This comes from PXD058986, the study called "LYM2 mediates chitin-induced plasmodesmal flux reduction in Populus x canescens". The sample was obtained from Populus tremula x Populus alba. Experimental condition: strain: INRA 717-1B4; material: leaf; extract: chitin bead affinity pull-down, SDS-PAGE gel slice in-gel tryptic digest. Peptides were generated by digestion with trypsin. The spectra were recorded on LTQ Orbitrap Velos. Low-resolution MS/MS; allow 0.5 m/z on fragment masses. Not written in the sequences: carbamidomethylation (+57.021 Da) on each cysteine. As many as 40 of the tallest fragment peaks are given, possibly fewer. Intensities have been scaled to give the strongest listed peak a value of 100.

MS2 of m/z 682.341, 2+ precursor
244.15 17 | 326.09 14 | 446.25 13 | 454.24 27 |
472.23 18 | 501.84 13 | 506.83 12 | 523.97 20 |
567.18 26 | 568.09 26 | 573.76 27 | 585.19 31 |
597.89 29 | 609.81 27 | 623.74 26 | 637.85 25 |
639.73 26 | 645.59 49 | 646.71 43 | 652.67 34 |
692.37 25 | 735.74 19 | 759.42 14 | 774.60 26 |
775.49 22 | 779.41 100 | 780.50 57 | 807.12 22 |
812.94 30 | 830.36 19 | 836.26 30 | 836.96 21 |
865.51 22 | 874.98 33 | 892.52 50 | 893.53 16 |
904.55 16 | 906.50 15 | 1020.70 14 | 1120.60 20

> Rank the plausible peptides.
EDVQISGYDIPK
Probability correct: 99%
Could also be: nothing close

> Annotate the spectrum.
244.15 → y2
326.09 → b3-H2O
454.24 → b4-H2O or y4-H2O
472.23 → b4 or y4
585.19 → b5
692.37 → y6
779.41 → y7
780.50 → y7 isotope
892.52 → y8
893.53 → y8 isotope
1120.60 → b10

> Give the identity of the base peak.
The ion y7 gives the peak at m/z 779.41; it corresponds to the last 7 residues (SGYDIPK), charge 1+.